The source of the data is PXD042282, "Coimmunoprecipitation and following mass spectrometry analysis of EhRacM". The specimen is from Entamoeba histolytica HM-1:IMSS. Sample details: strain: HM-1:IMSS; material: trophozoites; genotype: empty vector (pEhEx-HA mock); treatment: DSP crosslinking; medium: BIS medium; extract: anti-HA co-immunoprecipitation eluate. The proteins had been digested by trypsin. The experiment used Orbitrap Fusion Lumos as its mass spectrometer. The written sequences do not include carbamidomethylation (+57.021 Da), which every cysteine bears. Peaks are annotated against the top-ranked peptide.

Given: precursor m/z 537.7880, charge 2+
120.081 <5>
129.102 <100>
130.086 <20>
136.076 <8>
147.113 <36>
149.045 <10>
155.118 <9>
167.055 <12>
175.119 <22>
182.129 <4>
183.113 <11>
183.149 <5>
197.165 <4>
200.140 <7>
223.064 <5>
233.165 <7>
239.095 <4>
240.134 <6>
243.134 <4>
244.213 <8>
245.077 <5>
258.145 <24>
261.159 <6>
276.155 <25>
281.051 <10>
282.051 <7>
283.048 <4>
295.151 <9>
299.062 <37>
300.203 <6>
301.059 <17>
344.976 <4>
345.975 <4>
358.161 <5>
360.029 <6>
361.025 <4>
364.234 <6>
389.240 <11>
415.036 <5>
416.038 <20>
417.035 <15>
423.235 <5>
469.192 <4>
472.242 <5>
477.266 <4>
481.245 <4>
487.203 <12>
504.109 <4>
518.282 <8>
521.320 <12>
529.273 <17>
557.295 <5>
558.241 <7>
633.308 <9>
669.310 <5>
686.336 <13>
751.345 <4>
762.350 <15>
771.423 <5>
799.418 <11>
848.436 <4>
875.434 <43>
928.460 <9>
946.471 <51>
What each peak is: 147.113 (y1), 276.155 (y2), 389.240 (y3), 518.282 (y4), 633.308 (y5), 762.350 (y6), 875.434 (y7), 946.471 (y8), 200.140 (b2), 557.295 (b5), 686.336 (b6), 799.418 (b7), 928.460 (b8), 129.102 (y1-18), 130.086 (y1-17), 258.145 (y2-18), 182.129 (b2-18), 183.113 (b2-17), 669.310 (b6-17), 771.423 (a7), 529.273 (parent-17^2), 243.134 (internal-LE), 245.077 (internal-ED), 358.161 (internal-LED), 487.203 (internal-LEDE)
Candidate sequences:
- KALEDEIEK	0.99
Chemical formula: C46H79N11O18
Precursor error: +0.9 ppm
Bond coverage: 8 of 8
Species: Entamoeba histolytica
Observed mass: 1073.561 Da
Order not fixed by the main ion series: none